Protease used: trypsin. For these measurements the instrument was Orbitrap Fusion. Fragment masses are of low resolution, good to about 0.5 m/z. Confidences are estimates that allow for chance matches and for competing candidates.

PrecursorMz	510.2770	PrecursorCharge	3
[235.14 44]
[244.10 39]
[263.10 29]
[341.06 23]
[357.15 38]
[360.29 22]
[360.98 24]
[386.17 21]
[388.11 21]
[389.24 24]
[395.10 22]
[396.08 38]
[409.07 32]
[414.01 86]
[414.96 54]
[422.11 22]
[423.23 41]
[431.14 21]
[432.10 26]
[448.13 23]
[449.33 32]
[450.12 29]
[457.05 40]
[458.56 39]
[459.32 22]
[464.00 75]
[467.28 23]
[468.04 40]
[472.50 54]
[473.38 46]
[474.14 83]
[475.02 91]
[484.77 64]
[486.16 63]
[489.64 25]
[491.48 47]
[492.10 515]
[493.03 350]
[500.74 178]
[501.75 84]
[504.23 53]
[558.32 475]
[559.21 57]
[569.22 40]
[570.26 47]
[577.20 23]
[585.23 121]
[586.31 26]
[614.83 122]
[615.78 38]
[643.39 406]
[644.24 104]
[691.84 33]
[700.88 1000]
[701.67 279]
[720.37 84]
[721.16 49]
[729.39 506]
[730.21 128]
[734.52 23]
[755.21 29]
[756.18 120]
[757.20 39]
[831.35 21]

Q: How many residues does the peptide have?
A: It contains 14 residues.

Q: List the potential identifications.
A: AGDGLFHFVVEIPK (confident)

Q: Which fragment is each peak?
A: 357.15 y3, 414.01 b5, 486.16 y4, 558.32 y9^2, 585.23 y5, 586.31 y5 iso1, 614.83 y10^2, 643.39 y11^2 or b12^2, 700.88 y12^2, 720.37 y13-H2O^2, 729.39 y13^2, 831.35 y7

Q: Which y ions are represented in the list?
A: y3, y4, y5, y7, y9, y10, y12 and y13.